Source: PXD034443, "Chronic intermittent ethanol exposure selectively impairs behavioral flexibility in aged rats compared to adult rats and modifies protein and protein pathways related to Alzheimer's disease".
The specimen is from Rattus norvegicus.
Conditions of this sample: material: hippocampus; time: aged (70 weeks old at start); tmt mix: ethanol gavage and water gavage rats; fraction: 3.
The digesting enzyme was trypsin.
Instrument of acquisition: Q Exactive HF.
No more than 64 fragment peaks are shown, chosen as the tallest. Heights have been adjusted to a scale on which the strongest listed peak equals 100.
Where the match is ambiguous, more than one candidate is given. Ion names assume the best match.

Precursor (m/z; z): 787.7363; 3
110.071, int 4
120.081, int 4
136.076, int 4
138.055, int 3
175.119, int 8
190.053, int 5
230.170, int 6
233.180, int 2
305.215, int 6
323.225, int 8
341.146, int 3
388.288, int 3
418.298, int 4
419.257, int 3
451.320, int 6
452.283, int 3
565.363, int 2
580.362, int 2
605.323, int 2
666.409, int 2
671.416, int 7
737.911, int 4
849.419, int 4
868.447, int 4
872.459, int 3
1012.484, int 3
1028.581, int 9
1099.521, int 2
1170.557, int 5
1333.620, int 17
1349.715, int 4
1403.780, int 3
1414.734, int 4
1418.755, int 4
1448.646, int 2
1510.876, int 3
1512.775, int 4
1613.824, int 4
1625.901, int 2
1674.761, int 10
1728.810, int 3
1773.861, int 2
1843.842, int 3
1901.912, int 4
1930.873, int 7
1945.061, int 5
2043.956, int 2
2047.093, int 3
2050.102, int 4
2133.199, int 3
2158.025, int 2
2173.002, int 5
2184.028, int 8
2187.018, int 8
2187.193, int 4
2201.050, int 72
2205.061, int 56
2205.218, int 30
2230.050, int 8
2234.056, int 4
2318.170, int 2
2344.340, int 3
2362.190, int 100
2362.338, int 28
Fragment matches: 175.119 y1 | 849.419 y7 | 1012.484 y8 | 1099.521 y9 | 1170.557 y10 | 1333.620 y11 | 1448.646 y12 | 419.257 b1 | 1028.581 b6 | 1349.715 b9 | 1512.775 b10 | 1613.824 b11 | 1773.861 b12 | 1901.912 b13 | 671.416 b3-NH3 | 136.076 imm Y | 305.215 intact tag
Putative peptide: (tmtpro)-NLRPQDYASYTC(cam)QVSVR - 90%
Chemical formula: C95[13C]7H162N28[15N]2O32S
Theoretical neutral mass: 2360.1868 Da
Error: +0.1 ppm
Explained intensity: 16%
Backbone bonds with an ion: 11 of 16
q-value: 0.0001
Observed mass: 2360.187 Da